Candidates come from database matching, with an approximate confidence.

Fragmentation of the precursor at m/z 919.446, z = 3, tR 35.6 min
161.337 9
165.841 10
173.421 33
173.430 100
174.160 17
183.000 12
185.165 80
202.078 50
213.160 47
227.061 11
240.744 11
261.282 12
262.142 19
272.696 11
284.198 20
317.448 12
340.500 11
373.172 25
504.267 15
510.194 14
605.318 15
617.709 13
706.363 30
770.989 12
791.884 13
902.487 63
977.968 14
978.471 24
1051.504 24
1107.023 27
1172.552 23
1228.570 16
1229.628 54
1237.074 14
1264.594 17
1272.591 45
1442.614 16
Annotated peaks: 185.17 = a2, 902.49 = y8, 1229.63 = y11, 213.16 = b2, 1272.59 = y23^2, 706.36 = y6, 1107.02 = y20-NH3^2, 373.17 = y3-H2O, 978.47 = y18^2 iso1, 1051.50 = y19^2, 1172.55 = y21^2, 284.20 = b3, 262.14 = y2, 1228.57 = y22-NH3^2, 504.27 = y4, 605.32 = y5, 1237.07 = y22^2, 977.97 = y18^2, 791.88 = y14^2
Possible sequences:
- VIAENQFGLSDHSEPTEPVTTIEDK [99%]
Matched intensity: 60% | Backbone bonds with an ion: 12 of 24 | Protein: Titin isoform X1 (ttn.2, A0A1S3PNJ9) | Residues: 29645-29669 | Taxon: Salmo salar | Observed mass: 2755.316 Da | Residues the ladder does not order: V1-I2, N5-Q6, G8-D11, H12-E14, P15-E17, P18-V19, I22-E23, D24-K25

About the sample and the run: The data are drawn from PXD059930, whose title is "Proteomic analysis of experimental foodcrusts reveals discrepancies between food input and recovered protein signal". Protein cleavage by trypsin. Acquired on Orbitrap Fusion with HCD.